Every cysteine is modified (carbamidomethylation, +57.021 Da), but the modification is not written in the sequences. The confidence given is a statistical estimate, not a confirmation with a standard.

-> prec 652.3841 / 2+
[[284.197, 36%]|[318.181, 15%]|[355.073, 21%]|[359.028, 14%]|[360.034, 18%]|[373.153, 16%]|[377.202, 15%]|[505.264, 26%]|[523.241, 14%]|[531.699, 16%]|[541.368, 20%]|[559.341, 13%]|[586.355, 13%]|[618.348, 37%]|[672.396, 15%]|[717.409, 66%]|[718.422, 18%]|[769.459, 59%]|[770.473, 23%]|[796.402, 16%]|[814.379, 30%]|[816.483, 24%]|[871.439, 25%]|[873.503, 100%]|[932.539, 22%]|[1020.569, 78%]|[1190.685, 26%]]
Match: LGLFGVVLQETK
Estimated confidence: confident, 99%
Theoretical neutral mass: 1302.7547 Da | Error: -0.8 ppm | Share of listed intensity explained: 54% | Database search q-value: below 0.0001 | Source protein: 5`-nucleotidase (MXAN_5361, Q1D1G2) | Protein positions: 176-187 | Species: Myxococcus xanthus | Precursor neutral mass: 1302.754 Da | Order not shown by the fragments: G2-L3, E10-K12
Matched peaks:
284.197  b3
318.181  internal GLF
377.202  y3
505.264  y4
618.348  y5
717.409  y6
816.483  y7
873.503  y8
1020.569  y9
1190.685  y11

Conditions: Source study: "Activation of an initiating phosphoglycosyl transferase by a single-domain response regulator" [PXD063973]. Sample origin: Myxococcus xanthus DK 1622. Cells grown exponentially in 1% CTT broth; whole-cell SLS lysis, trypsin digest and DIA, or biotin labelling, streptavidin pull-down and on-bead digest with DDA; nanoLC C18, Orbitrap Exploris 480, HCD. Recorded for this sample: strain: DK1622 background; material: cells. The peptides come from proteins digested with trypsin. The mass spectrometer used was Orbitrap Exploris 480, with HCD as the fragmentation method.